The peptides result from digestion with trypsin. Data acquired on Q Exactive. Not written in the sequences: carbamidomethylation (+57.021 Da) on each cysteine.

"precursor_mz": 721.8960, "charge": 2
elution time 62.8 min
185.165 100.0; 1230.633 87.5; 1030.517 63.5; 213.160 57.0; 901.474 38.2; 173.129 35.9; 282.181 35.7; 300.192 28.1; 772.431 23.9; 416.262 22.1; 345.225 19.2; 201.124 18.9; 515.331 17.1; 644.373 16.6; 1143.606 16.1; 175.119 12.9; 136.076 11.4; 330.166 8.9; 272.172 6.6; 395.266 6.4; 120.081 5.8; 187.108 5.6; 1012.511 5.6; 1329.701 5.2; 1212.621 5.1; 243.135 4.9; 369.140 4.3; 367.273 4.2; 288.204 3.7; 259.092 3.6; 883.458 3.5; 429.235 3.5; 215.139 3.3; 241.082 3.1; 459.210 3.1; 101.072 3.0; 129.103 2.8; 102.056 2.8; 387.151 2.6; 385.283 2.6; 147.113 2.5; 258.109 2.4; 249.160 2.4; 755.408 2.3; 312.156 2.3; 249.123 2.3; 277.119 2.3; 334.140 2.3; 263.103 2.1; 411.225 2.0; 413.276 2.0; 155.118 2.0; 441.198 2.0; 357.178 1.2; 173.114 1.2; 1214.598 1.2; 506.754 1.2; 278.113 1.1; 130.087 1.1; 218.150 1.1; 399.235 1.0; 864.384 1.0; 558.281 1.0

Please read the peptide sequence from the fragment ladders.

Precursor at m/z 721.8960 and 2+, hence neutral mass 1441.777 Da.

y-ion ladder, read starting at the C-terminus, from H2O plus a proton (19.018):
y1 175.119: +156.101 = R
y2 288.204: +113.085 = L/I
y3 345.225: +57.021 = G
y4 416.262: +71.037 = A
y5 515.331: +99.069 = V
y6 644.373: +129.042 = E
y7 772.431: +128.058 = Q
y8 901.474: +129.043 = E
y9 1030.517: +129.043 = E
y10 1143.606: +113.089 = L/I
y11 1230.633: +87.027 = S
y12 1329.701: +99.068 = V
MH+ exceeds the last y ion by 113.08, corresponding to L/I

b ladder, starting at 1.007 for a proton, read from the N-terminus:
b2 213.160: +212.153 = a gap that fits L/I + V (order open)
b3 300.192: +87.032 = S
b4 413.276: +113.084 = L/I

We match the spectrum to IVSIEEQEVAGLR, calculated mass 1441.778 Da. Note that the steps do not separate L from I.

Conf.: secure, 99%
Assigned peaks:
175.12	y(1)
288.20	y(2)
345.23	y(3)
416.26	y(4)
515.33	y(5)
644.37	y(6)
772.43	y(7)
901.47	y(8)
1030.52	y(9)
1143.61	y(10)
1230.63	y(11)
1329.70	y(12)
213.16	b(2)
300.19	b(3)
413.28	b(4)
399.24	y(4)-17
755.41	y(7)-17
883.46	y(8)-18
1012.51	y(9)-18
506.75	y(9)-18^2
1212.62	y(11)-18
282.18	b(3)-18
395.27	b(4)-18
185.17	a(2)
385.28	a(4)
173.13	internal SI-28
187.11	internal VS
201.12	internal SI
215.14	internal IE-28
241.08	internal EE-18
243.14	internal IE
258.11	internal EQ
259.09	internal EE
312.16	internal SIE-18
330.17	internal SIE
357.18	internal QEV
369.14	internal EEQ-18
387.15	internal EEQ
429.24	internal VSIE
459.21	internal SIEE
101.07	imm(Q)
102.06	imm(E)